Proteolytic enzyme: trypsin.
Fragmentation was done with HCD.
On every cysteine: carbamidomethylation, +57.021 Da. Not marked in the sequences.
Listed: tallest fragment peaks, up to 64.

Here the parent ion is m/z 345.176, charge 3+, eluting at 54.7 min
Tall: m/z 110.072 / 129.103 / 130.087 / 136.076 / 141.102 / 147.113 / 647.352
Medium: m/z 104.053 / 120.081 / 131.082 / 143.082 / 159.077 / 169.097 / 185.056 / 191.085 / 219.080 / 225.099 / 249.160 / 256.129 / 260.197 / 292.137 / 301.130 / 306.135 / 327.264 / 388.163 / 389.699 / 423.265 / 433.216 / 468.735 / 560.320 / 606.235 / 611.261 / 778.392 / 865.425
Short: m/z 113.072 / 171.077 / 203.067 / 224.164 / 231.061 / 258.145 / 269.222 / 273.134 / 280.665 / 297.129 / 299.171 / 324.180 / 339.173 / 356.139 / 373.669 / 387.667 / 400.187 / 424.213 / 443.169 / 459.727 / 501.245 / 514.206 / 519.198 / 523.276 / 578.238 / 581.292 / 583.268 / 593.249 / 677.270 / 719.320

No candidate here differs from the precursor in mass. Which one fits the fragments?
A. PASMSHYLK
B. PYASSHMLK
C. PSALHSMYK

A - PASMSHYLK.

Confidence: confident, 99%
Ions assigned: 104.053 M immonium, 110.072 H immonium, 129.103 y1-H2O, 130.087 y1-NH3, 131.082 int. AS-CO, 136.076 Y immonium, 141.102 a2, 147.113 y1, 159.077 int. AS, 169.097 b2, 191.085 int. SM-CO, 219.080 int. SM, 225.099 int. SH, 256.129 b3, 260.197 y2, 273.134 int. HY-CO, 280.665 y4 2+, 297.129 b6-H2O 2+, 301.130 int. HY, 306.135 b6 2+, 324.180 y5 2+, 339.173 precursor-H2O 3+, 356.139 int. MSH, 387.667 b7 2+, 388.163 int. SHY, 389.699 y6 2+, 423.265 y3, 424.213 y7-H2O 2+, 433.216 y7 2+, 443.169 int. SMSH, 459.727 y8-H2O 2+, 468.735 y8 2+, 501.245 int. SHYL, 560.320 y4, 583.268 a6, 593.249 b6-H2O, 611.261 b6, 647.352 y5, 778.392 y6, 865.425 y7